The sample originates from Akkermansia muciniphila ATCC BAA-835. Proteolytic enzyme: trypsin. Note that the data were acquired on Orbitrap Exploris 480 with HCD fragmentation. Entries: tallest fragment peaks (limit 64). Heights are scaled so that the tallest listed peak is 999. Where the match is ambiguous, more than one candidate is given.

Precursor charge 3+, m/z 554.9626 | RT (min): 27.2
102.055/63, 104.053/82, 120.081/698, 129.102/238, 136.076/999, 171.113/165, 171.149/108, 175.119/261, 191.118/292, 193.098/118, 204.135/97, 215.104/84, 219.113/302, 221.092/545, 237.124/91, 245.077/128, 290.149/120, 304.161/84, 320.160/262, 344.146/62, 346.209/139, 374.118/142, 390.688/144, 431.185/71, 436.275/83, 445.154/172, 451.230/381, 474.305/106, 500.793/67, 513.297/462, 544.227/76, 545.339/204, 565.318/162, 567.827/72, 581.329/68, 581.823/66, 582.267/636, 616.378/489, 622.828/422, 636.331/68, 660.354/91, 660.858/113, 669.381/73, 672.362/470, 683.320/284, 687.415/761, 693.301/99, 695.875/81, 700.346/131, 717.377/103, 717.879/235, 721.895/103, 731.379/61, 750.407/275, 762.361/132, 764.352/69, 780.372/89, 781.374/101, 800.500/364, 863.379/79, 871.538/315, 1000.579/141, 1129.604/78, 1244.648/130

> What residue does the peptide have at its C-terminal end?
That is lysine (K).

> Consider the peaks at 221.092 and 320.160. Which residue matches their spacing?
With a residue mass of 99.068, valine (V) matches the gap of 99.068.

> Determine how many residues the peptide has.
Residue count: 17.

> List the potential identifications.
{"YGVVDEEALAAAKAAGK": "99%"}

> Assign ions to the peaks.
{"102.055": "imm(E)", "129.102": "y1-H2O", "136.076": "imm(Y)", "193.098": "a2", "204.135": "y2", "215.104": "int. VD", "221.092": "b2", "245.077": "int. DE", "320.160": "b3", "344.146": "int. VDE", "346.209": "y4", "374.118": "int. DEE", "436.275": "y10++", "445.154": "int. DEEA", "474.305": "y5", "500.793": "y11++", "545.339": "y6", "565.318": "y12++", "616.378": "y7", "622.828": "y13++", "672.362": "y14++", "687.415": "y8", "721.895": "y15++", "750.407": "y16++", "800.500": "y9", "863.379": "b8", "871.538": "y10", "1000.579": "y11", "1244.648": "y13"}
Probably co-isolated: FAAYKRPDLVTGNPTMFER (4+, m/z 554.04): y1 175.119, b2 219.113, b3 290.149, y2 304.161, y3 451.230, y4 582.267, y5 683.320, y6 780.372